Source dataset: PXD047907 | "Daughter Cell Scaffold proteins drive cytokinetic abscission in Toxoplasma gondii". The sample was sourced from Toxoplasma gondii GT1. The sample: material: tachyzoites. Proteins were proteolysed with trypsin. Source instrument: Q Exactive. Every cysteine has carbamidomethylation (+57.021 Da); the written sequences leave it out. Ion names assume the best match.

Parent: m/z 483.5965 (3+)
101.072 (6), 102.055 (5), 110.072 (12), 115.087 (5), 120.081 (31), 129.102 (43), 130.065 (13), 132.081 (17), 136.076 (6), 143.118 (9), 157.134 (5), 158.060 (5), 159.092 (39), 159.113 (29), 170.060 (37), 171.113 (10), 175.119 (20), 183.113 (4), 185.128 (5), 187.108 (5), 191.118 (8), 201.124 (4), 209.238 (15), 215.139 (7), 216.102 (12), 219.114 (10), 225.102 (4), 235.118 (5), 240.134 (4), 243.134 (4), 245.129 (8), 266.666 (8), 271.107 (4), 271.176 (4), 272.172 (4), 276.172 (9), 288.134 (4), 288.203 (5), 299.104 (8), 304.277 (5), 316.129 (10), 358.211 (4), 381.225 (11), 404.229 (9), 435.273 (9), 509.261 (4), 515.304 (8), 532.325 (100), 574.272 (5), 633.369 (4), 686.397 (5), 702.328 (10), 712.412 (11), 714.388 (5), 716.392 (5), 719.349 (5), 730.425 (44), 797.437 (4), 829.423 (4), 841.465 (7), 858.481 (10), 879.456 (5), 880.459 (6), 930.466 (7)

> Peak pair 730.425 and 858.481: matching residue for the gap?
A gap of 128.056 fits glutamine (Q), residue mass 128.059.

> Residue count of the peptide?
It has 11 residues.

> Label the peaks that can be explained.
y1 +R 175.119
y2 +L 288.203
y3 +F 435.273
y4 +P 532.325
y4^2+ 266.666
y5 +T 633.369
y6 +P 730.425
y7 +Q 858.481
b2 +WE 316.129
b5 +FKQ 719.349
y2-17 271.176
y6-18 712.412
y7-17 841.465
b4-17 574.272
b5-17 702.328
a2 288.134
internal PF 245.129
internal FK 276.172
internal PFL 358.211
internal FKQ 404.229
immonium Q 101.072
immonium E 102.055
immonium F 120.081
immonium W 159.092

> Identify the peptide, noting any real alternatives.
#1 WEFKQPTPFLR - high

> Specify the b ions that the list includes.
b2 and b5.

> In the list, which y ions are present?
y1, y2, y3, y4, y5, y6 and y7.

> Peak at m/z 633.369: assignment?
At m/z 633.369 the ion is y5, which denotes the last 5 residues (TPFLR), charge 1+.